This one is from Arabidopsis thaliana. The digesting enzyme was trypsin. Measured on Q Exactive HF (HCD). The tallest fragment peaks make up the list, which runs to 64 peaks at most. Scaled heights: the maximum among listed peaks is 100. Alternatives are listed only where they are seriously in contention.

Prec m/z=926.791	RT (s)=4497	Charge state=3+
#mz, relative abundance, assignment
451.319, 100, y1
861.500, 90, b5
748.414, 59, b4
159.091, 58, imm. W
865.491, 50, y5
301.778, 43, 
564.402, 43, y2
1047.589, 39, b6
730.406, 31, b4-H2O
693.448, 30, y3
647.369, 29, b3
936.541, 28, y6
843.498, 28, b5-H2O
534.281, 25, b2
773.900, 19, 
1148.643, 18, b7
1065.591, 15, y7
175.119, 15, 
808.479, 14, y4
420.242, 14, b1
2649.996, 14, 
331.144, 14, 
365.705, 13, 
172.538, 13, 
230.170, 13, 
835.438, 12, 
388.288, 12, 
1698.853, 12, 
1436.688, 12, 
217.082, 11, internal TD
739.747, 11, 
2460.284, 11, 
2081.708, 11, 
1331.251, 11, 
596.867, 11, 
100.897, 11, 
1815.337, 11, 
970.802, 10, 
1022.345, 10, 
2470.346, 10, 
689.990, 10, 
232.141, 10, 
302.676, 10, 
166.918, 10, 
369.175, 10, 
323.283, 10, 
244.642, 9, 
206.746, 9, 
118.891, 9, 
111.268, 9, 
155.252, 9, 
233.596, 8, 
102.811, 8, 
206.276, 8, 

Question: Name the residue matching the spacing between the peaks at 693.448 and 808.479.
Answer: It works out to 115.031, which fits aspartate (D) (residue mass 115.027).

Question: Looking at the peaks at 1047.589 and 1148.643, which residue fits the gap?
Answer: The residue matching the gap of 101.054 is threonine (T), residue mass 101.048.

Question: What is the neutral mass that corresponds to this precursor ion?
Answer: That works out to 2777.351 Da: (m/z − 1.00728) × 3.

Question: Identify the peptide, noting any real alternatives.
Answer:
#1 (+304.21)-DNLTLWTSDM(+15.99)TDEAGDEIK(+304.21), 0.99

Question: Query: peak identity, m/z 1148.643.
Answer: The signal at m/z 1148.643 is annotated b7: the first 7 residues (DNLTLWT), charge 1+.